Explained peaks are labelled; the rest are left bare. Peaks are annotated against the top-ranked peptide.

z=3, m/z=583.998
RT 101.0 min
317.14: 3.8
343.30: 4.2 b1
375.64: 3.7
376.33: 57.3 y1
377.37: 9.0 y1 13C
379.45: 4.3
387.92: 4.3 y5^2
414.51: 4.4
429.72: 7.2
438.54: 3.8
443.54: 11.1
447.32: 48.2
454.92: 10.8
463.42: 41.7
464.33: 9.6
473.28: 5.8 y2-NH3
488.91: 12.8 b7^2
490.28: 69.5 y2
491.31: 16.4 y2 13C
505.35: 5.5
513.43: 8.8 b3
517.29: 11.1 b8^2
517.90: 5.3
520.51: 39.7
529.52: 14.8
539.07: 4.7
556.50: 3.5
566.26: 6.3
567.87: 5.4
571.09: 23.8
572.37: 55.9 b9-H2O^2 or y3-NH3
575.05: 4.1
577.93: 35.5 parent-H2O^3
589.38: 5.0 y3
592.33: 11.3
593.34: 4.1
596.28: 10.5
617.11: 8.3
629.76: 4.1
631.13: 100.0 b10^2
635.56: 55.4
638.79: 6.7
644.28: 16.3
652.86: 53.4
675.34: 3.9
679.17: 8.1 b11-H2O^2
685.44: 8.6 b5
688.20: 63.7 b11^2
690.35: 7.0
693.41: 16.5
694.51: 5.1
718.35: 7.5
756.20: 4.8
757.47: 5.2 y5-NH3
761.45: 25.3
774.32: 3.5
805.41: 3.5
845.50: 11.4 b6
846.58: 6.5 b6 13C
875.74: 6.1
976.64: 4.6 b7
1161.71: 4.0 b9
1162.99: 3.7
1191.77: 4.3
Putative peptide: (+229.16)-LGLATC(+57.02)MGQVNK(+229.16)
ID confidence: 0.99
Modifications: a TMT 6/10/11-plex tag on the N-terminus, carbamidomethylation on C6 and a TMT 6/10/11-plex tag on K12 | Formula: C69[13C]8H134N18[15N]2O21S2 | Calculated mass: 1748.9683 Da | Explained intensity: 49% | Bond coverage: 9 of 11 | Source protein: Serine/threonine-protein kinase CTR1 (PAPYR_4122, A0ABQ8UKI7) | Organism: Paratrimastix pyriformis

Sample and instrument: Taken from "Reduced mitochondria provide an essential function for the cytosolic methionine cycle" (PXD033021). The origin of the sample is Paratrimastix pyriformis. Recorded for this sample: material: cells; tmt channels: differential centrifugation subcellular fractions (LOPIT). Protease used: trypsin. Peptides were fragmented with CID and the spectra were recorded on Orbitrap Fusion. The fragment scans are low resolution (about ±0.5 m/z).